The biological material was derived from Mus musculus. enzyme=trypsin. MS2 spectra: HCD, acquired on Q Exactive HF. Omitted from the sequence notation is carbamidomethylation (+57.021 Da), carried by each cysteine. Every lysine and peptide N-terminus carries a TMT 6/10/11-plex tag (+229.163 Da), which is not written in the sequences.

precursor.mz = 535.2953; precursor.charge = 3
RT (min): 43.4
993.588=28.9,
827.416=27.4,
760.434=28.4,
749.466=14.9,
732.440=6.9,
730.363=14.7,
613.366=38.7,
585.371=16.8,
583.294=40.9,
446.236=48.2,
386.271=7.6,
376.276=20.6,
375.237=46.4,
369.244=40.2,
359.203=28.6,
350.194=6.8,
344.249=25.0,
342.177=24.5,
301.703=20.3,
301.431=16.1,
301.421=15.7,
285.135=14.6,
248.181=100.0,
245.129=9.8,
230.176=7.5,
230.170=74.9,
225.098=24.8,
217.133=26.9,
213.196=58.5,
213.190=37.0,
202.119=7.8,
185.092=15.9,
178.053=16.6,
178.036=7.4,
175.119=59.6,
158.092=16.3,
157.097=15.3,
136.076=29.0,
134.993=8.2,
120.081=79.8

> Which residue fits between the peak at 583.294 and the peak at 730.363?
Difference 147.069, in line with phenylalanine (F) (residue mass 147.068).

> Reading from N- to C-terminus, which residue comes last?
Arginine, written R.

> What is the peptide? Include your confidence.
{"RPFFPFHSPSR": "99%"}

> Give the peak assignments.
120.08 imm. F; 158.09 y1-NH3; 175.12 y1; 230.17 whole tag; 342.18 y3-NH3; 359.20 y3; 386.27 b1; 446.24 y4; 583.29 y5; 613.37 b3-NH3; 730.36 y6; 760.43 b4-NH3; 827.42 y7

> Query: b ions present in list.
b1.

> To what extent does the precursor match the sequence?
The theoretical value, m/z 535.2947, yields a relative error of +1.2 ppm.